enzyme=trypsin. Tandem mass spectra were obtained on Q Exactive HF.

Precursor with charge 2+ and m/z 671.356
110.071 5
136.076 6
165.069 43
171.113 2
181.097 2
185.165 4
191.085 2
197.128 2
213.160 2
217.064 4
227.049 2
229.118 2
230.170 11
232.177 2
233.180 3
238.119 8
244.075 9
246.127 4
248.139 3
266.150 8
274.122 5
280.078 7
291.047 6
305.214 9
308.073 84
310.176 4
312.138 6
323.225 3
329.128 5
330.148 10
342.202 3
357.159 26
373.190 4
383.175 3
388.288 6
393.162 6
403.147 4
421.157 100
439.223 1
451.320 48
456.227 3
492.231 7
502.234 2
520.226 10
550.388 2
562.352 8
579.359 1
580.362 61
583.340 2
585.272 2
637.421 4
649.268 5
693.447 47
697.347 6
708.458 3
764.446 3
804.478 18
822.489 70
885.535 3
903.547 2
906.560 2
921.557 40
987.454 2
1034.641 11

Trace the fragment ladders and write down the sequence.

The precursor appears at m/z 671.356 with charge 2+; its neutral mass is 1340.697 Da.

The y ions, taken from the C-terminus, build up from water plus a proton (19.018):
y1 451.320: +432.302 = K(+304.21)
y2 580.362: +129.042 = E
y3 693.447: +113.085 = L/I
y4 822.489: +129.042 = E
y5 921.557: +99.068 = V
y6 1034.641: +113.084 = L/I
Whole peptide (MH+) minus the last y ion: 307.06 = a gap that could be C(+57.02) + M(+15.99)

b-ion ladder, read starting at the N-terminus, from a single proton (1.007):
b2 308.073: +307.066 = a gap that could be C(+57.02) + M(+15.99)
b3 421.157: +113.084 = L/I
b4 520.226: +99.069 = V
b5 649.268: +129.042 = E
Between the last b ion and the whole peptide (MH+ - H2O): 674.43 = a stretch that the mass alone does not identify

What the steps support is [307.066]LVELEK[TMTpro]; they leave the rest open. Each L may be isoleucine.

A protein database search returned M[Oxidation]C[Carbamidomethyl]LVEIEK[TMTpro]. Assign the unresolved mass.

307.066 Da is M[Oxidation]C[Carbamidomethyl], whose residues add up to 307.066.
Total: 1340.700 Da calculated, 1340.697 Da from the precursor.

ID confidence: almost certain
Marked peaks: 185.165 [internal LV-CO], 213.160 [internal LV], 229.118 [internal VE], 244.075 [b2-CH4SO], 246.127 [internal C[Carbamidomethyl]L-CO], 274.122 [internal C[Carbamidomethyl]L], 280.078 [a2], 305.214 [whole tag], 308.073 [b2], 342.202 [internal LVE], 357.159 [b3-CH4SO], 373.190 [internal C[Carbamidomethyl]LV], 393.162 [a3], 403.147 [b3-H2O], 421.157 [b3], 451.320 [y1], 456.227 [b4-CH4SO], 492.231 [a4], 502.234 [internal C[Carbamidomethyl]LVE], 520.226 [b4], 562.352 [y2-H2O], 580.362 [y2], 585.272 [b5-CH4SO], 649.268 [b5], 693.447 [y3], 804.478 [y4-H2O], 822.489 [y4], 903.547 [y5-H2O], 921.557 [y5], 1034.641 [y6]